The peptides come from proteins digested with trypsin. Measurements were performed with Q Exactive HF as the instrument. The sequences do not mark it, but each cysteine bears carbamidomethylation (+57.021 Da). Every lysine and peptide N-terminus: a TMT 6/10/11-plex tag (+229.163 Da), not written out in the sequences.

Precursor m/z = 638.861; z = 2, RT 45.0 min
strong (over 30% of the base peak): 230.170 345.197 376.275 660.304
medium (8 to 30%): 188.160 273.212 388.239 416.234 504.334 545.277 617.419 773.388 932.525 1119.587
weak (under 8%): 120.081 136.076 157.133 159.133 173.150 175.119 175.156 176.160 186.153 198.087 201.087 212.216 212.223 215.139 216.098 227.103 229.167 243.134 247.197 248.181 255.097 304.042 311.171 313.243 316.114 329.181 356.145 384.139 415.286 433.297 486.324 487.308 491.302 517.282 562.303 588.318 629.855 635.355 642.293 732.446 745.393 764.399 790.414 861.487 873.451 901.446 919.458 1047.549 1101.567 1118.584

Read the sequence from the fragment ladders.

The uncharged mass of the precursor at m/z 638.861 (2+) is 1275.707 Da.

Series: y; read from: C-terminus; start: water plus a proton (19.018):
y1 376.275: +357.257 = K(+229.16)
y2 504.334: +128.059 = Q
y3 617.419: +113.085 = L/I
y4 732.446: +115.027 = D
y5 861.487: +129.041 = E
y6 932.525: +71.038 = A
Delta (MH+ - last y): 344.19 = D with the terminal +229.16

b series, N-terminal end first, starting from the mass of a proton (1.007):
b1 345.197: +344.190 = D with the terminal +229.16
b2 416.234: +71.037 = A
b3 545.277: +129.043 = E
b4 660.304: +115.027 = D
b5 773.388: +113.084 = L/I
b6 901.446: +128.058 = Q
The whole peptide (MH+ - H2O) lies 357.26 above the last b ion, matching K(+229.16)

The assignment is DAEDLQK, and calculation gives its mass as 1275.708 Da. Note that the steps do not separate L from I.

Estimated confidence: confident
Peak annotations: AE internal 201.087, intact tag 230.170, AED internal 316.114, b1 345.197, y1 376.275, a2 388.239, b2 416.234, y2-H2O 486.324, y2-NH3 487.308, y2 504.334, a3 517.282, b3 545.277, y3 617.419, precursor-H2O 2+ 629.855, b4-H2O 642.293, b4 660.304, y4 732.446, a5 745.393, b5 773.388, y5 861.487, a6 873.451, b6 901.446, y6 932.525